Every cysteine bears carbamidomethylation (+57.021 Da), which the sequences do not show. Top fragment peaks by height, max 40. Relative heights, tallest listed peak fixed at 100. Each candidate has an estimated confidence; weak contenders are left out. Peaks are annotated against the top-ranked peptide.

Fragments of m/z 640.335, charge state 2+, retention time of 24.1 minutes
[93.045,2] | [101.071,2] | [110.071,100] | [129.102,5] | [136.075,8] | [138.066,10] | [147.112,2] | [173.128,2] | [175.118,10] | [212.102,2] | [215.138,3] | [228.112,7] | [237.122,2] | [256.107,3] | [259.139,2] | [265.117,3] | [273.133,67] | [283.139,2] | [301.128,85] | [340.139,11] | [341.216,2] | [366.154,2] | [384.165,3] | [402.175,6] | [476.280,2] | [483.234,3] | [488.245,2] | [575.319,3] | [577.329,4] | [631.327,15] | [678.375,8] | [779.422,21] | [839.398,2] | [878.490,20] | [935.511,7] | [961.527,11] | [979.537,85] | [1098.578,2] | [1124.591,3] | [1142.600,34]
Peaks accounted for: 175.118 is y1; 476.280 is y4; 577.329 is y5; 678.375 is y6; 779.422 is y7; 878.490 is y8; 979.537 is y9; 1142.600 is y10; 301.128 is b2; 402.175 is b3; 259.139 is y2-NH3; 961.527 is y9-H2O; 1124.591 is y10-H2O; 384.165 is b3-H2O; 483.234 is b4-H2O; 273.133 is a2; 631.327 is precursor-H2O^2; 237.122 is YT-CO internal; 265.117 is YT internal; 110.071 is H immonium; 136.075 is Y immonium
Putative IDs:
- HYTVTTTTVTR (confidence 99%)
PTMs: none | Chemical formula: C55H90N16O19 | Theoretical neutral mass: 1278.6568 Da | Backbone bonds with an ion: 8 of 10 | Protein match: Junction plakoglobin a (JUP, A0A671TTF4) | Protein positions: 48-58 | Taxon: Sparus aurata | Order taken from the database: T8-T10

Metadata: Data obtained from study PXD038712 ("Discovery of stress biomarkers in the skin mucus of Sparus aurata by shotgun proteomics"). Material from Sparus aurata was analysed. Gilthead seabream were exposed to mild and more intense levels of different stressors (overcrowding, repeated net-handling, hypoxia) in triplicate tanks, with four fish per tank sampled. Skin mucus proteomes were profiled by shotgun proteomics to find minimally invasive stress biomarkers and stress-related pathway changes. Experimental condition: material: skin mucus; treatment: hypoxia. Proteins were subjected to digestion with trypsin. The experiment used Q Exactive as its mass spectrometer.